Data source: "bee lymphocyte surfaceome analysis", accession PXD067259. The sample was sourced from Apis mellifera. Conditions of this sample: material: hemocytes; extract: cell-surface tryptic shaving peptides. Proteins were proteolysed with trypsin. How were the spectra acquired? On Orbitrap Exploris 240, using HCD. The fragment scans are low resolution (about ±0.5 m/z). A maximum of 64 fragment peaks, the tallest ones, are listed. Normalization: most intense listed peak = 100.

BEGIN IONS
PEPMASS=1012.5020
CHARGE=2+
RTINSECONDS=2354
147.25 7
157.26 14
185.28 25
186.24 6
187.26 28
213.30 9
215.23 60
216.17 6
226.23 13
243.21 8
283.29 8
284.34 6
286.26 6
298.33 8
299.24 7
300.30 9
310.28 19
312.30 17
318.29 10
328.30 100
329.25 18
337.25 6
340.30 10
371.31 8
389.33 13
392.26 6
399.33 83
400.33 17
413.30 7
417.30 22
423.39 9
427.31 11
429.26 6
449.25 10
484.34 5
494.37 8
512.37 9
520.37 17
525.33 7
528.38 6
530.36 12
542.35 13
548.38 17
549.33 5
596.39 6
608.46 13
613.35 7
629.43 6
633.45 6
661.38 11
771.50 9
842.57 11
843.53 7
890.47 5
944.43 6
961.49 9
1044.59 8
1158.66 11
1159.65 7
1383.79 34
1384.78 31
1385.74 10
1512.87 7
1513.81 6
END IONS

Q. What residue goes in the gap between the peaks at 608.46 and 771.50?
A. For a gap of 163.04, the match is tyrosine (Y), with residue mass 163.06.

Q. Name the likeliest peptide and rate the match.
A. DVLAIEPQNSDAYNALYK
Chance of being right: 99%

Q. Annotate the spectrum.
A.
| m/z | ion |
|---|---|
| 147.25 | y1 |
| 423.39 | y3 |
| 608.46 | y5 |
| 771.50 | y6 |
| 842.57 | y7 |
| 1044.59 | y9 |
| 1158.66 | y10 |
| 1383.79 | y12 |
| 215.23 | b2 |
| 328.30 | b3 |
| 399.33 | b4 |
| 512.37 | b5 |
| 187.26 | a2 |
| 300.30 | a3 |
| 371.31 | a4 |
| 484.34 | a5 |
| 613.35 | a6 |
| 310.28 | y2 or b3-H2O |
| 494.37 | y4 or b5-H2O |
| 400.33 | b4 iso1 |
| 843.53 | y7 iso1 |
| 1159.65 | y10 iso1 |
| 1384.78 | y12 iso1 |